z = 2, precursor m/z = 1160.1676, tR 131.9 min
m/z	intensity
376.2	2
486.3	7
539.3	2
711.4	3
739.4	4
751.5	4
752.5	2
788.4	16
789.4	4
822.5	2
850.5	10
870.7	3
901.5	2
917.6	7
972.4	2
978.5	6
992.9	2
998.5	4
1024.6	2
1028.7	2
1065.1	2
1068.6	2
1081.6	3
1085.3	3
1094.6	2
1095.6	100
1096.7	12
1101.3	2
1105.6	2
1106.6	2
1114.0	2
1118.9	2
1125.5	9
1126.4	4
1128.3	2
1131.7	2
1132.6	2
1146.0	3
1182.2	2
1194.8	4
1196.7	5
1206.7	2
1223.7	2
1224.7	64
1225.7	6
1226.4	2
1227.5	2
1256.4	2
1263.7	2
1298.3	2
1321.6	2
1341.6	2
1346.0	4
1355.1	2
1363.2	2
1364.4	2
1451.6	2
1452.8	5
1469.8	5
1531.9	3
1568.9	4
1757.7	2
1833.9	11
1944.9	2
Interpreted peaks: 376.2 is y1, 788.4 is y4, 901.5 is y5, 998.5 is y6, 1095.6 is y7, 1194.8 is y8, 1341.6 is y9, 1469.8 is y10, 1568.9 is y11, 1833.9 is y14, 917.6 is y14 2+, 486.3 is b2, 751.5 is b5, 850.5 is b6, 978.5 is b7, 1125.5 is b8, 1224.7 is b9, 1531.9 is b12, 1452.8 is y10-NH3, 1196.7 is a9, 752.5 is b5 isotope, 789.4 is y4 isotope, 1096.7 is y7 isotope, 1126.4 is b8 isotope, 1225.7 is b9 isotope
Suggested sequence: (+229.16)-QQPPAVQFVPPLPEWK(+229.16) (confident)
PTMs: a TMT 6/10/11-plex tag on the N-terminus and a TMT 6/10/11-plex tag on K16; Calculated monoisotopic mass: 2318.3193 Da; Intensity explained: 78%; Bonds covered: 10 of 15; Species: Homo sapiens; Stretches of unproven order: Q1-Q2, P3-A5, P13-W15

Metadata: Sample species: Homo sapiens. Digestion protease: trypsin. Instrument used: Orbitrap Fusion Lumos. Fragmentation used: CID. Fragment tolerance: 0.5 m/z.